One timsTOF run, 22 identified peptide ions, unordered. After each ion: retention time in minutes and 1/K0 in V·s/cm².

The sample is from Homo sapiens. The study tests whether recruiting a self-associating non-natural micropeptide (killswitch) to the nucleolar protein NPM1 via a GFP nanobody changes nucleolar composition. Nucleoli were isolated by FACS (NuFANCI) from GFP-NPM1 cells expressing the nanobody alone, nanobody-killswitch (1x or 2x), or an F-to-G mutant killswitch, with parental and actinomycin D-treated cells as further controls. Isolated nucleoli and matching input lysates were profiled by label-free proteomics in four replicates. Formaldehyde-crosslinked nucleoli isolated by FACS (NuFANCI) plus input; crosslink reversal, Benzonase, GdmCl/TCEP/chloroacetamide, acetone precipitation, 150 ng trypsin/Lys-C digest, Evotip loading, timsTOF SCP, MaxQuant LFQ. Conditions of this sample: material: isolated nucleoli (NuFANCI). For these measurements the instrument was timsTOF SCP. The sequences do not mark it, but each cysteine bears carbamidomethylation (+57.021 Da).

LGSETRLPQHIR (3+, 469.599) RT 17.7 min; 1/K0 = 0.756
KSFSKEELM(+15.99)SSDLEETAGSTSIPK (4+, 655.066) RT 28.9 min; 1/K0 = 0.909
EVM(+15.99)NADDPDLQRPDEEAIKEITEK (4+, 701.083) RT 34.1 min; 1/K0 = 0.947
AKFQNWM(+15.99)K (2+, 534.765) RT 16.0 min; 1/K0 = 0.841
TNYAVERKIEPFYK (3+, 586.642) RT 27.8 min; 1/K0 = 0.850
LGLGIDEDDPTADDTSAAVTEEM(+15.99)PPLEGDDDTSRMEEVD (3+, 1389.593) RT 49.3 min; 1/K0 = 1.176
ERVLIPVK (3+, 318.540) RT 24.5 min; 1/K0 = 0.676
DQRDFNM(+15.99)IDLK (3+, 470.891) RT 27.1 min; 1/K0 = 0.744
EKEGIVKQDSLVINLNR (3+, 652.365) RT 32.5 min; 1/K0 = 0.824
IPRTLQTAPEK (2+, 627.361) RT 16.8 min; 1/K0 = 0.941
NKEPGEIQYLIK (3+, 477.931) RT 31.6 min; 1/K0 = 0.796
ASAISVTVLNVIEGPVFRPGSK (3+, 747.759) RT 56.7 min; 1/K0 = 0.999
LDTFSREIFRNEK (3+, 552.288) RT 29.3 min; 1/K0 = 0.841
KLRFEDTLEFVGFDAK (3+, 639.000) RT 45.3 min; 1/K0 = 0.873
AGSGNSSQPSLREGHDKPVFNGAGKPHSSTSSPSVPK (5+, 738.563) RT 17.7 min; 1/K0 = 0.976
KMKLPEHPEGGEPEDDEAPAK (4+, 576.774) RT 17.1 min; 1/K0 = 0.840
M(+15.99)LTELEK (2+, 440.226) RT 17.6 min; 1/K0 = 0.762
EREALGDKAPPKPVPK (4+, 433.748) RT 13.9 min; 1/K0 = 0.774
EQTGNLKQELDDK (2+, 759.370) RT 17.8 min; 1/K0 = 0.985
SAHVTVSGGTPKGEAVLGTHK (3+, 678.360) RT 17.7 min; 1/K0 = 0.958
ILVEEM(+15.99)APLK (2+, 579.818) RT 29.4 min; 1/K0 = 0.885
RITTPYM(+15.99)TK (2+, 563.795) RT 14.7 min; 1/K0 = 0.882